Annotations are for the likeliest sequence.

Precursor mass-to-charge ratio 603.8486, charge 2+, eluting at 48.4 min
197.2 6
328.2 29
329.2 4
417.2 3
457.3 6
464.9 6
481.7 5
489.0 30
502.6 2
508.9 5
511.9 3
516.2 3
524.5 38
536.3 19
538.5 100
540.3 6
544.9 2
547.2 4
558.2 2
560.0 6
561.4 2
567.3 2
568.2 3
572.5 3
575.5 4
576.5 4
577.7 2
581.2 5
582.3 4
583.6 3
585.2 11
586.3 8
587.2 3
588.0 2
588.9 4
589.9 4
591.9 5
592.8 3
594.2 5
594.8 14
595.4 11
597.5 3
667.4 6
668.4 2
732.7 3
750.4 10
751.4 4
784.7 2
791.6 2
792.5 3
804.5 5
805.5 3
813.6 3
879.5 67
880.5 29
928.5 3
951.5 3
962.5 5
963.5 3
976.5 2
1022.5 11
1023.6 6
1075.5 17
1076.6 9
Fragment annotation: 328.2 = y3, 457.3 = y4, 667.4 = y6, 804.5 = y7, 951.5 = y8, 1022.5 = y9, 540.3 = b5, 750.4 = b7, 879.5 = b8, 976.5 = b9, 489.0 = b9^2+, 1075.5 = b10, 538.5 = b10^2+, 594.8 = precursor-H2O^2+, 668.4 = y6 isotope, 751.4 = b7 isotope, 880.5 = b8 isotope, 1023.6 = y9 isotope, 1076.6 = b10 isotope
Peptide matches:
1) ALAFHPIEPVL: confident
Formula: C59H91N13O14
Precursor mass error: +1.5 ppm
Bond coverage: 8 of 10
Observed mass: 1205.683 Da
Peptide ends: one end was not made by the enzyme

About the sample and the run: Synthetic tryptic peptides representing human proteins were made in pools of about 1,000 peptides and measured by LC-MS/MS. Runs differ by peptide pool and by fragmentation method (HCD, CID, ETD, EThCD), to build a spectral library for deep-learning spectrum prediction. Which instrument and fragmentation? Orbitrap Fusion ETD and CID. Fragment m/z values are accurate only to about 0.5. Source: synthetic peptides.